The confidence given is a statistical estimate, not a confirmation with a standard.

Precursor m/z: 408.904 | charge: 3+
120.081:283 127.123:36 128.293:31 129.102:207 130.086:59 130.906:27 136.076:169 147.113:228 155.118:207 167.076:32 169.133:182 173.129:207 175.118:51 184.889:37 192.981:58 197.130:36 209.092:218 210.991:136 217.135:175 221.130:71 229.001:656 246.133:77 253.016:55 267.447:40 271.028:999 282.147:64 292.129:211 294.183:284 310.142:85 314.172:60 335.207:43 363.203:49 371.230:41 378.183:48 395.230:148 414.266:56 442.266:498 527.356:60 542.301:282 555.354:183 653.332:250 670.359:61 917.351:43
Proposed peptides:
1) KLEAIQFTFK - very strong
PTMs: none
Chemical formula: C59H93N13O15
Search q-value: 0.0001
Order not fixed by the main ion series: K1-E3
Marked peaks:
| m/z | ion |
|---|---|
| 147.113 | y1 |
| 294.183 | y2 |
| 395.230 | y3 |
| 542.301 | y4 |
| 670.359 | y5 |
| 371.230 | b3 |
| 442.266 | b4 |
| 555.354 | b5 |
| 129.102 | y1-18 |
| 130.086 | y1-17 |
| 653.332 | y5-17 |
| 527.356 | a5 |
| 314.172 | LEA internal |
| 120.081 | imm(F) |

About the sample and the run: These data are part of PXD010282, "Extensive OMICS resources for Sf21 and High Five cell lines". The study covers Spodoptera frugiperda and Trichoplusia ni. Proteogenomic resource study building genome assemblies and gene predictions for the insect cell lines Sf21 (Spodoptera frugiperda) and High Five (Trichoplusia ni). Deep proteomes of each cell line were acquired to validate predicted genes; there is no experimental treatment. Recorded for this sample: strain: High Five; material: cells; extract: tryptic peptides, high pH reversed-phase prefractionated; method: MaxQuant Andromeda peak list, HCD FTMS. Enzyme: trypsin. Fragment peaks have been charge-reduced to 1+ wherever their charge could be determined.